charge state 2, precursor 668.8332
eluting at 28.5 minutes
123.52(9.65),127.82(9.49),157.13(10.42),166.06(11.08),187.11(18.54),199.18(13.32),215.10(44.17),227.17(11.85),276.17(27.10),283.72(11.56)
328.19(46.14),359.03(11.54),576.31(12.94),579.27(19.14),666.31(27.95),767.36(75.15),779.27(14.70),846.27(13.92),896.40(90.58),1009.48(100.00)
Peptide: DVILETSTSN[Deamidated]TR
Confidence: near certain
PTMs: deamidation on N10 | Monoisotopic mass: 1335.6518 Da | Error: +0.0 ppm | Explained intensity: 77% | Backbone bonds with an ion: 7 of 11 | Protein: Cysteine-rich secretory protein family protein (FEAC_13360, A0A0D8FV72) | Residues the ladder does not order: D1-V2, T8-N10, T11-R12
Marked peaks: 276.17 is y2, 579.27 is y5, 666.31 is y6, 767.36 is y7, 896.40 is y8, 1009.48 is y9, 215.10 is b2, 328.19 is b3, 187.11 is a2

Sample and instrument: Species sampled: Ferrimicrobium acidiphilum DSM 19497. Peptides were produced with trypsin as the protease. Precursors were fragmented using HCD; instrument: Orbitrap Fusion.